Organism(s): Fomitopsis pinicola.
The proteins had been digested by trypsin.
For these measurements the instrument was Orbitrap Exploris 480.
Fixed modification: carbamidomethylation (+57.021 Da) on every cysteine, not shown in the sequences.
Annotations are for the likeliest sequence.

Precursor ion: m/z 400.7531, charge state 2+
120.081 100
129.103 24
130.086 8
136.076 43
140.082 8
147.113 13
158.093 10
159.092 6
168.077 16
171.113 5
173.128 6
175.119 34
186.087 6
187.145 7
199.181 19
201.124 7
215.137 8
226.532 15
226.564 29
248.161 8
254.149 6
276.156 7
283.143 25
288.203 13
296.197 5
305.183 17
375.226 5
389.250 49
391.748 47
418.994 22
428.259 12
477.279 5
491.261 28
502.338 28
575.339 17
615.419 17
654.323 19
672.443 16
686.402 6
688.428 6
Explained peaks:
175.119 y1
288.203 y2
389.250 y3
502.338 y4
615.419 y5
672.443 y6
186.087 b2
168.077 b2-18
158.093 a2
391.748 prec-18^2+
Top hit: QGLLTIR
Conf.: very high, 99%
PTMs: none; Formula: C35H65N11O10; Calculated monoisotopic mass: 799.4916 Da; Precursor error: +0.1 ppm; Matched intensity: 33%; Backbone bonds with an ion: 6 of 6; Precursor neutral mass: 799.492 Da